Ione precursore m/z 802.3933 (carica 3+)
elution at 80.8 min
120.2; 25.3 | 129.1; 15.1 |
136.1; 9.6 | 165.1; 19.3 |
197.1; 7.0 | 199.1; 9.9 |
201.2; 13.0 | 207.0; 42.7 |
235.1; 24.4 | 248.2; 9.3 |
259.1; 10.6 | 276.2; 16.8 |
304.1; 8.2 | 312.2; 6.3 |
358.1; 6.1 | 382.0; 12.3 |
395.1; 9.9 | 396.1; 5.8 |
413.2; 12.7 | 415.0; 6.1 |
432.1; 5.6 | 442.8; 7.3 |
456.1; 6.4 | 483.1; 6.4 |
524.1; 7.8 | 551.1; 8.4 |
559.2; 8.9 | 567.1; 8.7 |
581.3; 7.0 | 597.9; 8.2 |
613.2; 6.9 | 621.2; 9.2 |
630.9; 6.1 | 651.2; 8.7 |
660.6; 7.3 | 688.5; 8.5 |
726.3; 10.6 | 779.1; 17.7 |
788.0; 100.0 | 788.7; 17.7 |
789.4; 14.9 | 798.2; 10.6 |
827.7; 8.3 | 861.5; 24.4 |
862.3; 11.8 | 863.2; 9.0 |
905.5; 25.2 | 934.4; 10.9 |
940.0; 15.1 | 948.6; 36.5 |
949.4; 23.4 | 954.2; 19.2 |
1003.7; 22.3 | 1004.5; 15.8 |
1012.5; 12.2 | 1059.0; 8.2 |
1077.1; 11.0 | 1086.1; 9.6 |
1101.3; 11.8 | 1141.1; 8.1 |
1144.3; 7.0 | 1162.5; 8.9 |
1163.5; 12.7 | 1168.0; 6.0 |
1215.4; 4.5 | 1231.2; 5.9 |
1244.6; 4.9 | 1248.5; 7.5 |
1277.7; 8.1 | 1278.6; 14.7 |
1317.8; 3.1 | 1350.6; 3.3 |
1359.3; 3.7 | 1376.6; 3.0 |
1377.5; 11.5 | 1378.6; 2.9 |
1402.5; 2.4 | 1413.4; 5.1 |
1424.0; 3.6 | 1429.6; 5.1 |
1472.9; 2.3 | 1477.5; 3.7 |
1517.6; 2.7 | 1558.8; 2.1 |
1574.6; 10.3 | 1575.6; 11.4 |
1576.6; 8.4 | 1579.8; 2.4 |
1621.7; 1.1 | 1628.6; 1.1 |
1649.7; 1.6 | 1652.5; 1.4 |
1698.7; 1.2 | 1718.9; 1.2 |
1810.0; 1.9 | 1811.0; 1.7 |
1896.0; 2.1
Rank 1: SFFQSSFPTVDEVNSLRSETK - 99%
Mods: none
Molecular formula: C106H161N27O37
Share of listed intensity explained: 44%
Bonds covered: 11 of 20
Interpreted peaks: y2 +TK at 248.2 | y8 at 934.4 | y10 +EV at 1162.5 | y11 +D at 1277.7 | y12 +V at 1376.6 | y14 +PT at 1574.6 | y14++ at 788.0 | y15++ +F at 861.5 | y16++ +S at 905.5 | y17 +S at 1896.0 | y17++ at 948.6 | y19++ +FQ at 1086.1 | b2 +SF at 235.1 | b3 +F at 382.0 | y1-H2O at 129.1 | y14-H2O++ at 779.1 | y18-H2O++ at 1003.7 | y19-H2O++ at 1077.1 | b11-H2O++ at 613.2 | a2 at 207.0 | y18++ or b9-NH3 at 1012.5 | Imm-F at 120.2 | y14 isotope at 1575.6

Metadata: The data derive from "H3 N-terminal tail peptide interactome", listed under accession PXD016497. The sample comes from Xenopus laevis. Conditions of this sample: material: egg extract; extract: biotinylated H3.3 N-terminal tail peptide pull-down, streptavidin beads. Enzyme: trypsin. Peptides were fragmented with HCD and the spectra were recorded on Orbitrap Fusion. Fragment masses are of low resolution, good to about 0.5 m/z.